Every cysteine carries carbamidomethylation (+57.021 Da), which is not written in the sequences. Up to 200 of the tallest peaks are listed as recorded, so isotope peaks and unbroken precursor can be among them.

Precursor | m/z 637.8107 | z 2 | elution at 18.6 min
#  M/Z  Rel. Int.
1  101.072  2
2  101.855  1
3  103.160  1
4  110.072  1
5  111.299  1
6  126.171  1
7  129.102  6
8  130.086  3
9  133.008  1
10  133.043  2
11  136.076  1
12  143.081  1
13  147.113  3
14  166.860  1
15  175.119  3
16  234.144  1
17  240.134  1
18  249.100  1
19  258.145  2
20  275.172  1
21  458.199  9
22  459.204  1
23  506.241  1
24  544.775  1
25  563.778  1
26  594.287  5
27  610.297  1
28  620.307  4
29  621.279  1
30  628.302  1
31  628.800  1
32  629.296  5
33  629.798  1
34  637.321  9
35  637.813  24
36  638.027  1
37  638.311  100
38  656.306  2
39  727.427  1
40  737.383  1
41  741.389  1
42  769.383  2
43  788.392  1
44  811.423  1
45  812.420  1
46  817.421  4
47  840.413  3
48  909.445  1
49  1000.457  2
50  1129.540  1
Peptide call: RGEDPTIACQK (0.99)
Modifications: only the fixed ones; Matched intensity: 36%; Protein match: N(4)-(beta-N-acetylglucosaminyl)-L-asparaginase (AGA, P20933); Taxon: Homo sapiens
Fragment annotation: 101.072 [imm. Q], 129.102 [y1-H2O], 130.086 [y1-NH3], 133.043 [imm. C(cam)], 147.113 [y1], 258.145 [y2-NH3], 275.172 [y2], 458.199 [b4], 459.204 [b4+i], 506.241 [y4], 628.302 [a6], 628.800 [prec-H2O²⁺], 629.296 [prec-NH3²⁺], 629.798 [prec-NH3²⁺+i], 637.813 [prec²⁺], 656.306 [b6], 741.389 [a7], 769.383 [b7], 817.421 [y7], 840.413 [b8], 1000.457 [b9]

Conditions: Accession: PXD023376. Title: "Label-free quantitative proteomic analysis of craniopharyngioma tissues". Species sampled: Homo sapiens. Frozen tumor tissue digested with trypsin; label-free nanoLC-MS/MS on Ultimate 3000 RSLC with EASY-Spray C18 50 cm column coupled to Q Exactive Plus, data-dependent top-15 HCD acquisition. Conditions of this sample: material: tumor tissue; clinical group: adamantinomatous craniopharyngioma. The proteins were cleaved with trypsin. Mass spectrometer Q Exactive Plus, fragmentation HCD.